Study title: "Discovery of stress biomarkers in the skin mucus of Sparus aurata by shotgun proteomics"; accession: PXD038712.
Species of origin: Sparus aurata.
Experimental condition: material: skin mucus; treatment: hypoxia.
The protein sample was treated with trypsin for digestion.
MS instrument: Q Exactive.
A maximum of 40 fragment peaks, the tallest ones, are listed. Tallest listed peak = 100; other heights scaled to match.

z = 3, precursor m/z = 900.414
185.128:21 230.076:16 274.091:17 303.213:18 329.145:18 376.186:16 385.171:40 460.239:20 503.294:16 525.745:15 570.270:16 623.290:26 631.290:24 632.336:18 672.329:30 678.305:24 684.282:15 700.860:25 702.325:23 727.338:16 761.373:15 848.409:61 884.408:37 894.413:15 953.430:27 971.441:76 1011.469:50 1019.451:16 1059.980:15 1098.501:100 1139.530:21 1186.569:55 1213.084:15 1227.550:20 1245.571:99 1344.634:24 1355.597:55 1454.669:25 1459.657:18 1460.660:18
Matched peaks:
303.21  y2 +KR
503.29  y4 +AE
632.34  y5 +E
761.37  y6 +E
848.41  y7 +S
1011.47  y8 +Y
1098.50  y9 +S
1245.57  y10 +F
623.29  y10(2+)
1344.63  y11 +V
1459.66  y12 +D
672.33  b6
884.41  b8 +PD
971.44  b9 +S
1139.53  b11 +PA
570.27  b11(2+)
1355.60  b13 +TD
678.31  b13(2+)
1454.67  b14 +V
1227.55  y10-H2O
376.19  b7-H2O(2+)
953.43  b9-H2O
525.75  b10-H2O(2+)
894.41  precursor-H2O(3+)
385.17  int. PATD
1460.66  y12 isotope
Likeliest peptide: ELREGSPDSPATDVFSYSEEAEKR 90%
Chemical formula: C114H175N31O45; Calculated mass: 2698.2358 Da; Matched intensity: 75%; Bonds covered: 14 of 23; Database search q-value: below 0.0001